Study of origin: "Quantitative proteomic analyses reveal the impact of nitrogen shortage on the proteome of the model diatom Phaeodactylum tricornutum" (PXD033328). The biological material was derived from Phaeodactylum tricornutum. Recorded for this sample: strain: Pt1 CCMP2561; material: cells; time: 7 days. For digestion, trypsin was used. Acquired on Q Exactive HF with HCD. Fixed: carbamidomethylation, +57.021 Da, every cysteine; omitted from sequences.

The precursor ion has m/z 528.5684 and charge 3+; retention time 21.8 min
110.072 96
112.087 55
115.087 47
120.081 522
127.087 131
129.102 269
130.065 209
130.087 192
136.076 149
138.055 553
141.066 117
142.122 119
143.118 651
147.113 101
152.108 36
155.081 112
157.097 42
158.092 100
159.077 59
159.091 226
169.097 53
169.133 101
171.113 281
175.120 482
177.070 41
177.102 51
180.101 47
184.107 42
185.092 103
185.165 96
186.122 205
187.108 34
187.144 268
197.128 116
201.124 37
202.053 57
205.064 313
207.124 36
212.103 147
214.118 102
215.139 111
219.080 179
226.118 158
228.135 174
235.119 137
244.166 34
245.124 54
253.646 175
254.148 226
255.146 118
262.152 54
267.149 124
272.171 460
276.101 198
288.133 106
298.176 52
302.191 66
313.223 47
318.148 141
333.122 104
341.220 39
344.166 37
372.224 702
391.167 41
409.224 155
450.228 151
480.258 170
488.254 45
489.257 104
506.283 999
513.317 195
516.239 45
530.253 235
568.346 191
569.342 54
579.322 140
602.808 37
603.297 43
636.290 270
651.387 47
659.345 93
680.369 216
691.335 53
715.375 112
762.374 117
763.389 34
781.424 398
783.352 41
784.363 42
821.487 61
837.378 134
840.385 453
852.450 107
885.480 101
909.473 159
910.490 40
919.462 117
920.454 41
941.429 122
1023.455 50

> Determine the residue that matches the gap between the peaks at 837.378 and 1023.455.
The distance between the peaks is 186.077, which fits the residue mass of tryptophan (W), 186.079.

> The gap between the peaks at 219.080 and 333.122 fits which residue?
Difference 114.042, in line with asparagine (N) (residue mass 114.043).

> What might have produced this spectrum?
AM[Oxidation]NVEWTDDPHPR
Reliability: 0.99
Alternative assignments: none

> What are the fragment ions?
506.283 y4+
175.120 y1+
272.171 y2+
159.091 imm(W)
219.080 b2+
253.646 y4++
409.224 y3+
837.378 y7+
255.146 y2-NH3+
155.081 b2-CH4SO+
333.122 b3+
489.257 y4-NH3+
158.092 y1-NH3+
110.072 imm(H)
112.087 imm(R-NH3)
1023.455 y8+
603.297 y5-H2O+
784.363 b7-CH4SO+